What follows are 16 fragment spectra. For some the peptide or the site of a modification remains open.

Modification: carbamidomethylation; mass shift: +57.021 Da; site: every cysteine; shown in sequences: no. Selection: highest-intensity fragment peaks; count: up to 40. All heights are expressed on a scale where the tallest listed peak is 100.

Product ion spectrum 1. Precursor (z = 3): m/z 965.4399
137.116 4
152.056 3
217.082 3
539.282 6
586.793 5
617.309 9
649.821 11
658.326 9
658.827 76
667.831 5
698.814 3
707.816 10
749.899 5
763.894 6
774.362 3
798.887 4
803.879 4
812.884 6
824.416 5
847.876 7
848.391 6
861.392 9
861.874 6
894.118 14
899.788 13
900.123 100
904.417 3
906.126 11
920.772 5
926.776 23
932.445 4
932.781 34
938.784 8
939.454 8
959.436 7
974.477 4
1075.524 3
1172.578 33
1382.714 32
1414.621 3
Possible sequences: no peptide assigned
Neutral mass: 2893.298 Da

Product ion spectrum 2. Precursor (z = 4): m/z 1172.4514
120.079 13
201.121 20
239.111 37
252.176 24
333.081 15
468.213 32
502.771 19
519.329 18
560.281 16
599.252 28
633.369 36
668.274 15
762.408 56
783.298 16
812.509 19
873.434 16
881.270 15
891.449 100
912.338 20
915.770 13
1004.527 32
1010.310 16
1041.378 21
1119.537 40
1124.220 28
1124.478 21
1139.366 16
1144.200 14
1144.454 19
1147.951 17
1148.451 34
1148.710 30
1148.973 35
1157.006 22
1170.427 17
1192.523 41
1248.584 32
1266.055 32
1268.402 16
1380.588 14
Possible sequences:
* HTTQMS(ph)DEEEDDDGCDLFADS(ph)EK(+8)EEEDIEDIEENTR(+10)PK(+8) 95%
Modified residues: phosphorylation on S6, phosphorylation on S21, a heavy SILAC label on K23, a heavy SILAC label on R36 and a heavy SILAC label on K38
Mass error: -1.4 ppm
Share of listed intensity explained: 73%
Backbone bonds with an ion: 16 of 37
Neutral mass: 4685.776 Da
Residues whose order the peaks leave open: H1-T2, T3-Q4, S6-D7, D11-C15, D16-I28, T35-R36, P37-K38
Ions assigned:
mz,ion
120.08,imm. F
239.11,b2
252.18,y2
333.08,internal DGC
468.21,b4
502.77,y8++
519.33,y4
560.28,y9++
599.25,b5
633.37,y5
668.27,b6-H3PO4
762.41,y6
783.30,b7-H3PO4
873.43,y7-H2O
881.27,b7
891.45,y7
912.34,b8-H3PO4
915.77,b15++
1004.53,y8
1010.31,b8
1041.38,b9-H3PO4
1139.37,b9
1147.95,parent-H3PO4++++
1157.01,y19-H3PO4++
1170.43,b10-H3PO4
1192.52,y20-H3PO4++
1248.58,y10
1266.06,y21-H3PO4++
1268.40,b10

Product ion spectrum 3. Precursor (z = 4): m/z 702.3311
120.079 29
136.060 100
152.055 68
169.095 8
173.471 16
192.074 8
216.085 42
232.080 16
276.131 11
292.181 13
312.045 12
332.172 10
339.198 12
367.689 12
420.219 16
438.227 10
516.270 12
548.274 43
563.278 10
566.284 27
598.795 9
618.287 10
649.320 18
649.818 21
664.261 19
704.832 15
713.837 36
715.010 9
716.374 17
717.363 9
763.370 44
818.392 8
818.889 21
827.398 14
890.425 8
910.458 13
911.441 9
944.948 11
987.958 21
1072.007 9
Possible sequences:
* SS(ph)PIAQPASSFQVETASQGHSISHHK(+8) 75%
* S(ph)SPIAQPASSFQVETASQGHSISHHK(+8) 25%
Same sequence; the site is what is uncertain.
Protein match: 5'-3' exoribonuclease 1 (XRN1, Q8IZH2)
Organism: Homo sapiens
Neutral mass: 2805.295 Da
Ions assigned (first sequence):
mz,ion
120.08,imm. F
169.10,internal PA
276.13,internal FQ
292.18,y2
438.23,b5-H3PO4
516.27,y4
563.28,y10++
566.28,b6-H3PO4
598.80,y11++
618.29,internal PASSFQ
649.32,y12++
649.82,y12++ isotope
664.26,b6
704.83,y13-H2O++
713.84,y13++
715.01,y20+++
716.37,y6
763.37,y14++
818.39,y15-H2O++
818.89,y15-NH3++
827.40,y15++
910.46,y8
987.96,y18++
1072.01,y20++

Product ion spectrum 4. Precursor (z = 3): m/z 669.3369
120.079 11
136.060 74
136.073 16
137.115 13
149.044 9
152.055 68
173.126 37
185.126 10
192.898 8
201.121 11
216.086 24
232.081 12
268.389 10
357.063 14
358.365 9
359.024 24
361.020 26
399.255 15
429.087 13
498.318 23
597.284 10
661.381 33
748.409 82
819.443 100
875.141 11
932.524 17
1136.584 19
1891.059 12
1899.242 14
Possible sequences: unidentified
Neutral mass: 2004.989 Da

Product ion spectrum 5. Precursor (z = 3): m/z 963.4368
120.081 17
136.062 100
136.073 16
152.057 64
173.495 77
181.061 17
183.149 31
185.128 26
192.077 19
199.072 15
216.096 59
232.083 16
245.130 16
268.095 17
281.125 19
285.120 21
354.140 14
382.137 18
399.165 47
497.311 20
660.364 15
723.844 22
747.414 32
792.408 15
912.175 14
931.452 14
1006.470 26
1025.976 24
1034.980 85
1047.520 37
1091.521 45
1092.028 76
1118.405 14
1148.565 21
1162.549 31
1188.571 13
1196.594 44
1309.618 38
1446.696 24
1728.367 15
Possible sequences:
* SQS(ph)NPILGSPFFSHFDGQDSYAAAVR(+10) 95%
Modified residues: phosphorylation on S3 and a heavy SILAC label on R26
Mass error: +1.5 ppm
Share of listed intensity explained: 60%
Backbone bonds with an ion: 13 of 25
Protein match: Mitogen-activated protein kinase kinase kinase 20 (MAP3K20, Q9NYL2)
Organism: Homo sapiens
Neutral mass: 2887.289 Da
Residues whose order the peaks leave open: S1-Q2, S3-N4, P5-I6, S9-S13, G17-D19, A22-V25
Ions assigned:
mz,ion
120.08,imm. F
136.07,imm. Y
185.13,y1
199.07,b2-NH3
216.10,b2
245.13,internal PF
285.12,b3-H3PO4
399.17,b4-H3PO4
497.31,y5
660.36,y6
723.84,y13++
747.41,y7
1006.47,y18++
1025.98,y19-H2O++
1034.98,y19++
1047.52,y10
1091.52,y20++
1092.03,y20++ isotope
1162.55,y11
1196.59,y22++
1309.62,y12
1446.70,y13

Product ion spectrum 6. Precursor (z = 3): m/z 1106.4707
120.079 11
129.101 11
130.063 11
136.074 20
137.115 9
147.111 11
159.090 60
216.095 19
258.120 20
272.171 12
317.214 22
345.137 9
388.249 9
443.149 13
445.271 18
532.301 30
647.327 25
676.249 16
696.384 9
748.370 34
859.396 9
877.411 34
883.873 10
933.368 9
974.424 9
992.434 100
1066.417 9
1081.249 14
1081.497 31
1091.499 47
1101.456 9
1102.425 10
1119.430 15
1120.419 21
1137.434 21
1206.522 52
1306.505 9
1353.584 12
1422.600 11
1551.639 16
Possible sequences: no peptide assigned
Neutral mass: 3316.390 Da

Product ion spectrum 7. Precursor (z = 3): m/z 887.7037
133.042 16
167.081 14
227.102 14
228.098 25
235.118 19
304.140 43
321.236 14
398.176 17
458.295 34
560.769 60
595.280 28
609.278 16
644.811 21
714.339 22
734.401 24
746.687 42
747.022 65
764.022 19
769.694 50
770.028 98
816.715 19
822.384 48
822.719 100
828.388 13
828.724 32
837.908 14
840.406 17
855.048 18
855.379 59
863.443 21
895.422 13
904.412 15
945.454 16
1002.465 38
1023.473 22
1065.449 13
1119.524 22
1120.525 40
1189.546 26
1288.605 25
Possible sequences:
* SAS(ph)PHDVDLCLVS(ph)PCEFEHR(+10)K(+8) 75%
* S(ph)ASPHDVDLCLVS(ph)PCEFEHR(+10)K(+8) 25%
Same sequence; the site is what is uncertain.
Protein match: Microtubule-associated protein 1S (MAP1S, Q66K74)
Organism: Homo sapiens
Neutral mass: 2660.089 Da
Ions assigned (first sequence):
mz,ion
133.04,imm. C(cam)
228.10,b3-H3PO4
321.24,y2
458.30,y3
560.77,y8++
595.28,y9-H3PO4++
644.81,y10-H3PO4++
734.40,y5
837.91,y13-H3PO4++
855.05,parent-H3PO4+++
863.44,y6
895.42,y14-H3PO4++
904.41,b9-H3PO4
1002.47,y16-H3PO4++
1023.47,y7
1119.52,y18-H3PO4++
1120.53,y8
1189.55,y9-H3PO4
1288.61,y10-H3PO4

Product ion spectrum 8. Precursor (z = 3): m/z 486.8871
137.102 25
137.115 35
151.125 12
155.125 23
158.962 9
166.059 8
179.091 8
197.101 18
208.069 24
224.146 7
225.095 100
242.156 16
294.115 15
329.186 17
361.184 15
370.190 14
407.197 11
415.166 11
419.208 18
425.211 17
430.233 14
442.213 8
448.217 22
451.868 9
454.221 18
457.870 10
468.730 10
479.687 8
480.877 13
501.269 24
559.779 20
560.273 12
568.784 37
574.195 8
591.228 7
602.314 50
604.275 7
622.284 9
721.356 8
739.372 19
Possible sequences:
* SHSLS(ph)QHTATSSK(+8) 70%
* SHS(ph)LSQHTATSSK(+8) 25%
Same sequence; the site is what is uncertain.
Protein match: Nuclear pore complex protein Nup153 (NUP153, P49790)
Organism: Homo sapiens
Neutral mass: 1457.639 Da
Ions assigned (first sequence):
mz,ion
137.12,y1-H2O
155.13,y1
197.10,a2
224.15,y2-H2O
225.10,b2
242.16,y2
294.12,b3-H2O
329.19,y3
361.18,y7-H2O++
370.19,y7++
407.20,b4-H2O
425.21,b4
430.23,y4
454.22,parent-H3PO4+++
457.87,y12+++
468.73,y9-H3PO4++
479.69,b8++
480.88,parent-H2O+++
501.27,y5
568.78,y11-H3PO4++
574.20,b5-H2O
602.31,y6
622.28,b6-H3PO4
721.36,y7-H2O
739.37,y7

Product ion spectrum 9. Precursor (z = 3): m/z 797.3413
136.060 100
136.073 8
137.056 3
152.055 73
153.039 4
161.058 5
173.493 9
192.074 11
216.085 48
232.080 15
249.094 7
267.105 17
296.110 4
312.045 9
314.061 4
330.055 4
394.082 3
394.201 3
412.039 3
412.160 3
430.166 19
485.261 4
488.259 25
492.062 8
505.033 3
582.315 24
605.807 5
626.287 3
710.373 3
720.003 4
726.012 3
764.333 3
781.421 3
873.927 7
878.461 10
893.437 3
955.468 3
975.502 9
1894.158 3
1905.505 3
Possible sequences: unidentified
Neutral mass: 2389.002 Da

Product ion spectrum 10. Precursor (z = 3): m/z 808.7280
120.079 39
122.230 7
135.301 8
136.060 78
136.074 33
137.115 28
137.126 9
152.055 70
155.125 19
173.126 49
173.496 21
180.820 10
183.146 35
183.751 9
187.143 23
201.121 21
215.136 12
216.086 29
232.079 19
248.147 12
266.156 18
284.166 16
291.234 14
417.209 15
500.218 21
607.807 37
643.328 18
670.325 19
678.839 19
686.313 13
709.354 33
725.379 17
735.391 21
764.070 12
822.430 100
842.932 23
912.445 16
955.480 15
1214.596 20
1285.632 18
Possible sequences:
* SLFS(ph)PQNTLAAPTGHPPTSGVEK(+8) 95%
Modified residues: phosphorylation on S4 and a heavy SILAC label on K23
Mass error: +0.3 ppm
Share of listed intensity explained: 55%
Backbone bonds with an ion: 11 of 22
Protein match: Regulation of nuclear pre-mRNA domain-containing protein 2 (RPRD2, Q5VT52)
Organism: Homo sapiens
Neutral mass: 2423.162 Da
Residues whose order the peaks leave open: S1-L2, F3-S4, P5-Q6, N7-T8, P12-H15, P17-V21
Ions assigned:
mz,ion
120.08,imm. F
137.12,y1-H2O
155.13,y1
173.13,a2
187.14,internal TL-CO
201.12,b2
215.14,internal TL
266.16,y2-H2O
284.17,y2
417.21,b4-H3PO4
607.81,y12++
643.33,y13++
670.33,y14-NH3++
678.84,y14++
725.38,y7
735.39,y15++
822.43,y8
842.93,y17++
955.48,y19++
1214.60,y12
1285.63,y13

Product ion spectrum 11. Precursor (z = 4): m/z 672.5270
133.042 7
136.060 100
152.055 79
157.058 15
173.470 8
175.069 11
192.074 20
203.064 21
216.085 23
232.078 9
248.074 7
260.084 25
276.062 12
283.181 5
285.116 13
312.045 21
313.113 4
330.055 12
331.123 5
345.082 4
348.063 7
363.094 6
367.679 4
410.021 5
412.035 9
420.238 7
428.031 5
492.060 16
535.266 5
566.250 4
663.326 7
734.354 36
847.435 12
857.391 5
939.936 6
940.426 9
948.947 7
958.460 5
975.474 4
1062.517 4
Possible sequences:
* SDGACDS(ph)PSSDK(+8)ENSSQIAQDHQK(+8) 30%
* SDGACDSPS(ph)SDK(+8)ENSSQIAQDHQK(+8) 25%
* SDGACDSPSS(ph)DK(+8)ENSSQIAQDHQK(+8) 20%
* SDGACDSPSSDK(+8)ENS(ph)SQIAQDHQK(+8) 10%
* other 15%
Same sequence; the site is what is uncertain.
Protein match: Tyrosine-protein kinase BAZ1B (BAZ1B, Q9UIG0)
Organism: Homo sapiens
Neutral mass: 2686.079 Da
Ions assigned (first sequence):
mz,ion
133.04,imm. C(cam)
175.07,a2
203.06,b2
260.08,b3
283.18,y2
313.11,b4-H2O
331.12,b4
367.68,y6++
420.24,y3
535.27,y4
663.33,y5
734.35,y6
847.44,y7
857.39,y15-NH3++
948.95,y17-H2O++
958.46,y8-NH3
975.47,y8
1062.52,y9

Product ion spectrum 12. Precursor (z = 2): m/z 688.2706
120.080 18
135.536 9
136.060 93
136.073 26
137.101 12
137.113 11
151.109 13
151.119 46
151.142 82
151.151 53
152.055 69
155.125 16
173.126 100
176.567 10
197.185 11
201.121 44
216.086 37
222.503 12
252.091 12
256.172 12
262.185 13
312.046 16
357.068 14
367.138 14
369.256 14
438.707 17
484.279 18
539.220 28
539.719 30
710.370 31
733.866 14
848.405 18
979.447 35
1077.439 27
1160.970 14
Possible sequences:
* SLMS(ph)S(ph)PEDLTK(+8) 99%
Modified residues: phosphorylation on S4, phosphorylation on S5 and a heavy SILAC label on K11
Mass error: -0.3 ppm
Share of listed intensity explained: 31%
Backbone bonds with an ion: 6 of 10
Protein match: Microtubule-associated protein 1B (MAP1B, P46821)
Organism: Homo sapiens
Neutral mass: 1374.527 Da
Residues whose order the peaks leave open: S1-L2, M3-S5, P6-E7
Ions assigned:
mz,ion
137.11,y1-H2O
155.13,y1
173.13,a2
201.12,b2
256.17,y2
369.26,y3
484.28,y4
539.22,y9-H3PO4++
539.72,y9-H3PO4++ isotope
710.37,y6

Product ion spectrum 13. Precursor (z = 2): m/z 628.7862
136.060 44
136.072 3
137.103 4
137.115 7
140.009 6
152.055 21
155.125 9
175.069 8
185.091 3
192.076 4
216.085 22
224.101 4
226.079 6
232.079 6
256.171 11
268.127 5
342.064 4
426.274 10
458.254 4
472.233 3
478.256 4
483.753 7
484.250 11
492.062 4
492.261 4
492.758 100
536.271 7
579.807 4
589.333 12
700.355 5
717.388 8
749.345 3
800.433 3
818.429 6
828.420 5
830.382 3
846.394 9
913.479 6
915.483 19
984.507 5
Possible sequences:
* SSS(ph)PTQYGLTK(+8) 99%
Modified residues: phosphorylation on S3 and a heavy SILAC label on K11
Mass error: +0.1 ppm
Share of listed intensity explained: 54%
Backbone bonds with an ion: 8 of 10
Protein match: Mitogen-activated protein kinase kinase kinase 20 (MAP3K20, Q9NYL2)
Organism: Homo sapiens
Neutral mass: 1255.558 Da
Residues whose order the peaks leave open: G8-L9
Ions assigned:
mz,ion
136.07,imm. Y
137.12,y1-H2O
155.13,y1
175.07,b2
256.17,y2
342.06,b3
426.27,y4
458.25,y8++
492.76,y9-H3PO4++
536.27,y10-H3PO4++
589.33,y5
700.36,y6-NH3
717.39,y6
800.43,y7-H2O
818.43,y7
915.48,y8
984.51,y9-H3PO4

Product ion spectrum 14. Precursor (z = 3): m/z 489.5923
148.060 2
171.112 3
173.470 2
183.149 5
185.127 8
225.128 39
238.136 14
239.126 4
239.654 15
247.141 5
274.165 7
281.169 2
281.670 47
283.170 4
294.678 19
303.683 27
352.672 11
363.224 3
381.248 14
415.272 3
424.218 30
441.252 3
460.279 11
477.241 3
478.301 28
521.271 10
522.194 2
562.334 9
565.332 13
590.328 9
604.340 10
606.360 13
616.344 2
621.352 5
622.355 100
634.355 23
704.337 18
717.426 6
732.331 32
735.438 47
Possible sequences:
* R(+10)STS(ph)PIIGSPPVR(+10) 70%
* R(+10)S(ph)TSPIIGSPPVR(+10) 20%
* R(+10)ST(ph)SPIIGSPPVR(+10) 10%
Same sequence; the site is what is uncertain.
Protein match: Protein PAT1 homolog 1 (PATL1, Q86TB9)
Organism: Homo sapiens
Neutral mass: 1465.755 Da
Ions assigned (first sequence):
mz,ion
171.11,internal IG
185.13,y1
239.65,y4++
274.17,y5-H2O++
283.17,y5++
381.25,y3
424.22,b4-H3PO4
478.30,y4
521.27,b5-H3PO4
522.19,b4
565.33,y5
604.34,y6-H2O
622.36,y6
634.36,b6-H3PO4
704.34,a6
717.43,y7-H2O
732.33,b6
735.44,y7

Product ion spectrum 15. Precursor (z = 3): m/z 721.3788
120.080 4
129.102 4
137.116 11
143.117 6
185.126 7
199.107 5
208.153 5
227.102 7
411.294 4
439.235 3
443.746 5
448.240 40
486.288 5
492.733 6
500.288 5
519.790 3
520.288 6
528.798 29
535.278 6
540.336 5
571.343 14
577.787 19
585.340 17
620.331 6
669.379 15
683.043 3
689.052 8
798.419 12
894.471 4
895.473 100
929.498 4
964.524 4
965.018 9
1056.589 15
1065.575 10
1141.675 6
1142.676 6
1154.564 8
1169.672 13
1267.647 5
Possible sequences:
* K(+8)AS(ph)SR(+10)LENLGIPEEELLR(+10) 75%
* K(+8)ASS(ph)R(+10)LENLGIPEEELLR(+10) 25%
Same sequence; the site is what is uncertain.
Protein match: Protein Dr1 (DR1, Q01658)
Organism: Homo sapiens
Neutral mass: 2161.115 Da
Ions assigned (first sequence):
mz,ion
185.13,y1
199.11,internal PE-CO
208.15,b2
227.10,internal PE
411.29,y3
439.24,y7-H2O++
443.75,b8-H3PO4++
448.24,y7++
492.73,b8++
500.29,b9-H3PO4++
528.80,b10-H3PO4++
540.34,y4
577.79,b10++
585.34,b11-H3PO4++
669.38,y5
798.42,y6
895.47,y7
964.52,y17-H3PO4++
965.02,y17-H3PO4++ isotope
1056.59,b10-H3PO4
1065.58,y9
1154.56,b10
1169.67,b11-H3PO4
1267.65,b11

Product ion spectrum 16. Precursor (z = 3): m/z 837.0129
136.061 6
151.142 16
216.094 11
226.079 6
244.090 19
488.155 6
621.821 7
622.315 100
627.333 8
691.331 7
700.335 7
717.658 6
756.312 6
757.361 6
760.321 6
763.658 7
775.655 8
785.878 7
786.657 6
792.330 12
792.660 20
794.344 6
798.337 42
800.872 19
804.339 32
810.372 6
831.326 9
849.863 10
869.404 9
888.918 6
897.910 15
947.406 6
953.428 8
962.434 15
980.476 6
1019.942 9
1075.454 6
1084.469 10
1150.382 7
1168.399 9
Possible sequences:
* NEEDEGHSNSS(ph)PR(+10)HSEAATAQR(+10) 85%
* NEEDEGHSNS(ph)SPR(+10)HSEAATAQR(+10) 10%
Same sequence; the site is what is uncertain.
Modified residues: phosphorylation on S11, a heavy SILAC label on R13 and a heavy SILAC label on R22
Mass error: +0.1 ppm
Share of listed intensity explained: 56%
Backbone bonds with an ion: 5 of 21
Protein match: Heterogeneous nuclear ribonucleoprotein D0 (HNRNPD, Q14103)
Organism: Homo sapiens
Neutral mass: 2508.017 Da
Residues whose order the peaks leave open: N1-E2, E3-D4, E5-H7, S8-S11, P12-E16, A17-R22
Ions assigned (first sequence):
mz,ion
216.09,a2
226.08,b2-H2O
244.09,b2
488.16,b4
622.32,y11++
627.33,y6
700.34,y13-H3PO4++
757.36,y14-H3PO4++
800.87,y15-H3PO4++
804.34,parent-H3PO4+++
831.33,parent-NH3+++
849.86,y15++
869.40,y16-H3PO4++
897.91,y17-H3PO4++
1019.94,y19-H3PO4++
1084.47,y20-H3PO4++
1168.40,b11-H3PO4

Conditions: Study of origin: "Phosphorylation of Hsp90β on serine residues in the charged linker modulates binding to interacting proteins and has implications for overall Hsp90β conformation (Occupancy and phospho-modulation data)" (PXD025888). Source organism: Homo sapiens. Run on Orbitrap Fusion.